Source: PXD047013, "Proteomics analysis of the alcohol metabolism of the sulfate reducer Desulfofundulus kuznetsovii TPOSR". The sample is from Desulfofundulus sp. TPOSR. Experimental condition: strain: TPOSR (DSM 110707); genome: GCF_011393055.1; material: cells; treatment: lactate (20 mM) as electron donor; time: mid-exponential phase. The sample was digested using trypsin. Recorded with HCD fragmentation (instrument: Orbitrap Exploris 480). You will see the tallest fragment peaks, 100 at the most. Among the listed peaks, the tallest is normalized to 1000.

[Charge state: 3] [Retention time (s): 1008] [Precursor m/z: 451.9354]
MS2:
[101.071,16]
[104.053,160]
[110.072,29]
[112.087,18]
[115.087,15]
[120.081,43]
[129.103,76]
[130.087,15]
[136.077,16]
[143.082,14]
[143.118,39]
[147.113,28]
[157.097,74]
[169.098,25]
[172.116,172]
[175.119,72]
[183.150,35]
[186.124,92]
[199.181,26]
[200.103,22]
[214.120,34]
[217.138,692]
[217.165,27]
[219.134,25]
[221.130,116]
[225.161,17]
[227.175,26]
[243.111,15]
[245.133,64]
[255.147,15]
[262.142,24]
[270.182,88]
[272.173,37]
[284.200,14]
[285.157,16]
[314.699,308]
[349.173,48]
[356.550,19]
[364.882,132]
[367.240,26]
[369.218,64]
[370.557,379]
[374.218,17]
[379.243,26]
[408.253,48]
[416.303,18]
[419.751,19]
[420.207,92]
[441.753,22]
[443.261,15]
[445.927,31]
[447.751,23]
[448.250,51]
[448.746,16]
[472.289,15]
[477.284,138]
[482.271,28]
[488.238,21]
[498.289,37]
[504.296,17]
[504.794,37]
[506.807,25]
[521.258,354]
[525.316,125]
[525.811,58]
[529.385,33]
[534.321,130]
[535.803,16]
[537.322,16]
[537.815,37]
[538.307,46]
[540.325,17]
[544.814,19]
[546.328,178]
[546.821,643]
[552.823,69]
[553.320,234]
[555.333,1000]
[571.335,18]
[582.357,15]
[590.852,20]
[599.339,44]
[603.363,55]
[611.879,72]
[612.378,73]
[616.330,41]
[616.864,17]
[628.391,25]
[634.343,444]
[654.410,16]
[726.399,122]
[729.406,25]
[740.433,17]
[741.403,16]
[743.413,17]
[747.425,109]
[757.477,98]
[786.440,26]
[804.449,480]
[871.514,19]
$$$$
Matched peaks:
175.119	y1
272.173	y2
628.391	y5
314.699	y5++
743.413	y6
506.807	y8++
555.333	y9++
370.557	y9+++
611.879	y10++
408.253	y10+++
245.133	b2
726.399	b6
255.147	y2-NH3
441.753	y7-NH3++
498.289	y8-NH3++
546.328	y9-H2O++
546.821	y9-NH3++
603.363	y10-NH3++
217.138	a2
445.927	precursor-H2O+++
482.271	internal PLRD
104.053	immonium M
112.087	immonium R-NH3
612.378	y10++ M+1
Leading candidate: MIPLRDSIRPR, probability 0.90
Mods: none | Molecular formula: C58H104N20O15S | Monoisotopic mass: 1352.7711 Da | Precursor mass error: +9.8 ppm | Matched intensity: 48% | Bond coverage: 7 of 10 | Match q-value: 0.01 | Precursor neutral mass: 1352.784 Da | Stretches of unproven order: L4-R5, S7-R9